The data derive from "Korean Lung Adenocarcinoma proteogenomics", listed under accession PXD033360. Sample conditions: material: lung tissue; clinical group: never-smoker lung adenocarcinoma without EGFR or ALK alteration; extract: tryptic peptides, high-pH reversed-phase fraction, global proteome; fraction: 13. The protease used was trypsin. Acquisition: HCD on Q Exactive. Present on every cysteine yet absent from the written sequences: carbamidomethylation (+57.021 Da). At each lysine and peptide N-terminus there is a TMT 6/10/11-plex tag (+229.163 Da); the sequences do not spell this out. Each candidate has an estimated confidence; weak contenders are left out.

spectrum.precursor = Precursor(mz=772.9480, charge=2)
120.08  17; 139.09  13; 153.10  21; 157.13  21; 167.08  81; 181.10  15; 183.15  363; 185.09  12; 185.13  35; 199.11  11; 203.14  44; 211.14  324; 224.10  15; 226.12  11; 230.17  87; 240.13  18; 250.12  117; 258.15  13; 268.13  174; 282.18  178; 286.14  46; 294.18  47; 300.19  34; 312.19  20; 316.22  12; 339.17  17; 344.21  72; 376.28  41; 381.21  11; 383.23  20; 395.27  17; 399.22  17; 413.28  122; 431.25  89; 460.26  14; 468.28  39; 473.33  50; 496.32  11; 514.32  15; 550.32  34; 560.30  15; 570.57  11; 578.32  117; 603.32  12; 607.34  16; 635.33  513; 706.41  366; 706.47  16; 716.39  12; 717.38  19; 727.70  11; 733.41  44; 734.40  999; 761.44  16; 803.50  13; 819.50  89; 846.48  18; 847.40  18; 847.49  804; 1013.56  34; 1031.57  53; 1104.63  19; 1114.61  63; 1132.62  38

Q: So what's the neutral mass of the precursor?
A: 1543.881 Da, the result of (m/z minus 1.00728) times 2.

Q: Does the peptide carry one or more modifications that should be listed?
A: No.

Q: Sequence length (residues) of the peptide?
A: Length: 13 residues.

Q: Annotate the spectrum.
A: 203.14 = y2 +AI; 316.22 = y3 +L; 413.28 = y4 +P; 514.32 = y5 +T; 344.21 = b1 +N; 431.25 = b2 +S; 578.32 = b3 +F; 635.33 = b4 +G; 734.40 = b5 +V; 847.49 = b6 +I; 1031.57 = b8 +PS; 1132.62 = b9 +T; 185.13 = y2-H2O; 395.27 = y4-H2O; 496.32 = y5-H2O; 560.30 = b3-H2O; 716.39 = b5-H2O; 717.38 = b5-NH3; 1013.56 = b8-H2O; 1114.61 = b9-H2O; 550.32 = a3; 607.34 = a4; 706.41 = a5; 819.50 = a6; 1104.63 = a9; 167.08 = internal PS-H2O; 181.10 = internal TP-H2O; 183.15 = internal IP-CO; 185.09 = internal PS; 199.11 = internal TP; 211.14 = internal IP; 268.13 = internal PST-H2O; 282.18 = internal PLA; 286.14 = internal PST; 294.18 = internal TPL-H2O; 312.19 = internal TPL; 383.23 = internal TPLA; 399.22 = internal IPST; 120.08 = immonium F; 230.17 = tag ion

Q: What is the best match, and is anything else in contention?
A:
- NSFGVIPSTPLAI - secure, 99%

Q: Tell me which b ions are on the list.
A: b1, b2, b3, b4, b5, b6, b8 and b9.

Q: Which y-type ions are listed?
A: y2, y3, y4 and y5.

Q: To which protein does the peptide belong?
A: AP-2 complex subunit beta (AP2B1, P63010), residues 760 to 772.

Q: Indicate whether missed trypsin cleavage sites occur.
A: The peptide contains none.